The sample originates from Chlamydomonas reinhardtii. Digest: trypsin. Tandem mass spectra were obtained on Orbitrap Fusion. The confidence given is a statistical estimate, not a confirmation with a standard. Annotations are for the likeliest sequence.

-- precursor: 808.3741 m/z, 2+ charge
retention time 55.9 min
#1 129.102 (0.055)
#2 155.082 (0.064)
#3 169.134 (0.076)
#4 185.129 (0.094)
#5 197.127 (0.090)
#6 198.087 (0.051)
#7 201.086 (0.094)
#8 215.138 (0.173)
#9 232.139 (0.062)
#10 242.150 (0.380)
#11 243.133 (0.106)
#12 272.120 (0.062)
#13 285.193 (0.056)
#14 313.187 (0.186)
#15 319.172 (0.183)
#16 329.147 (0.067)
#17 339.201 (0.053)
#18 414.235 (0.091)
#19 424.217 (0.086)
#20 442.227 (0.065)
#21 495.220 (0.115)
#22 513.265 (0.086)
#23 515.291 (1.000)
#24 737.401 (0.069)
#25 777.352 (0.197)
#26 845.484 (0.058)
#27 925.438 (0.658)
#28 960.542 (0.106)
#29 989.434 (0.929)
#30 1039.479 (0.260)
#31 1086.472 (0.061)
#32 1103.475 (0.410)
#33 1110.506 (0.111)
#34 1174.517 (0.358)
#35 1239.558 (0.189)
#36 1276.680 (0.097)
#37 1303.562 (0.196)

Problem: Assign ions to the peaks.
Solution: 232.139 is y2, 319.172 is y3, 515.291 is y5, 777.352 is y7, 989.434 is y9, 495.220 is y9++, 1103.475 is y10, 1174.517 is y11, 1303.562 is y12, 242.150 is b3, 313.187 is b4, 442.227 is b5, 513.265 is b6, 925.438 is y9-CH4SO, 1039.479 is y10-CH4SO, 1239.558 is y12-CH4SO, 424.217 is b5-H2O, 285.193 is a4, 414.235 is a5, 169.134 is internal PV-CO, 185.129 is internal AL, 197.127 is internal PV, 201.086 is internal AE

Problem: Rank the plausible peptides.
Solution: GALAEANPDM[Oxidation]DPVSGR
Chance of being right: 99%

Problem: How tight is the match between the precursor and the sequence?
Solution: +1.8 ppm, based on a calculated m/z of 808.3727.